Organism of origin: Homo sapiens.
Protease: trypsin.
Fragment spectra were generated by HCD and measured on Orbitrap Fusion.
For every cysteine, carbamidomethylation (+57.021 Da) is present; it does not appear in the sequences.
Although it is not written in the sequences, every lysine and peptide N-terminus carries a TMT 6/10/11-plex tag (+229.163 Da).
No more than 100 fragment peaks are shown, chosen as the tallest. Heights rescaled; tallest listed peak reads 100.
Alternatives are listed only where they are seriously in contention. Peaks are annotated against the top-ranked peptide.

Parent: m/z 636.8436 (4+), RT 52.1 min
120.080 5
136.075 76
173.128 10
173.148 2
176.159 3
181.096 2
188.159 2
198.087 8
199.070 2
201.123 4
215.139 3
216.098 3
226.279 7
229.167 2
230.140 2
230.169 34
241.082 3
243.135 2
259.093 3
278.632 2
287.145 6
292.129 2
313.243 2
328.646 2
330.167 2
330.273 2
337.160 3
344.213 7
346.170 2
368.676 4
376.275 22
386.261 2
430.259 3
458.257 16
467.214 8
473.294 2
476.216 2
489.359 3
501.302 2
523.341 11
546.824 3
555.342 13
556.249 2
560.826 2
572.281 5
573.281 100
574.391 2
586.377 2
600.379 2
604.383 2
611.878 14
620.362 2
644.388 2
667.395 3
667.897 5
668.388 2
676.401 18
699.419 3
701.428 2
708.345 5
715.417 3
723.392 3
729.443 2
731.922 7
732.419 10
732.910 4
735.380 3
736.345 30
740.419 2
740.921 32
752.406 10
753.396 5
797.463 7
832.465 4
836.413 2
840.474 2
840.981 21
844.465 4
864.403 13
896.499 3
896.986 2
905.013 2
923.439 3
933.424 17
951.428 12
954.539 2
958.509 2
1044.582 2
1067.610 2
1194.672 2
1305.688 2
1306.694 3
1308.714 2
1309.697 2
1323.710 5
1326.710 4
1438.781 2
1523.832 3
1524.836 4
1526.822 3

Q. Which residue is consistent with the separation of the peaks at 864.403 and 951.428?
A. The interval measures 87.025 and matches serine (S), residue mass 87.032.

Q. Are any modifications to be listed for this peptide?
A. No, none to report.

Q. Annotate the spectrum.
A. 573.281 b3 | 136.075 Imm-Y | 230.169 intact tag | 740.921 y8 2+ | 736.345 b4 | 376.275 y1 | 840.981 y10 2+ | 676.401 y7 2+ | 933.424 b6-H2O | 458.257 b2 | 611.878 y6 2+ | 864.403 b5 | 555.342 y5 2+ | 951.428 b6 | 523.341 y2 | 732.419 y8-NH3 2+ | 752.406 y4 | 173.128 int(SI-CO) | 198.087 int(QS-H2O) | 797.463 y9 2+ | 731.922 y8-H2O 2+ | 344.213 b1 | 708.345 a4 | 120.080 Imm-F | 667.897 y7-NH3 2+ | 832.465 y10-NH3 2+ | 201.123 int(SI) | 667.395 y7-H2O 2+ | 896.499 y11-NH3 2+ | 259.093 int(EE) | 923.439 a6 | 735.380 y4-NH3 | 241.082 int(EE-H2O) | 546.824 y5-NH3 2+ | 430.259 a2 | 715.417 int(ELKD) | 216.098 int(QS) | 215.139 int(IE-CO) | 556.249 b3-NH3 | 292.129 int(YQ) | 620.362 y3-NH3 | 836.413 a5 | 243.135 int(IE) | 330.167 int(SIE) | 473.294 int(KD) | 905.013 y11 2+ | 586.377 int(LKD) | 896.986 b11 2+

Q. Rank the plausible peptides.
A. NNDYQSIEELKDNFK (prob. 99%)

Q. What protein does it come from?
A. Bromodomain-containing protein 7 (BRD7, Q9NPI1), residues 187 to 201.

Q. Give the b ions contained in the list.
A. b1, b2, b3, b4, b5, b6 and b11.

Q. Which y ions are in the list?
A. y1, y2, y4, y5, y6, y7, y8, y9, y10 and y11.

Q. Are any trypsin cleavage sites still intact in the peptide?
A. 1, on the C-terminal side of K11.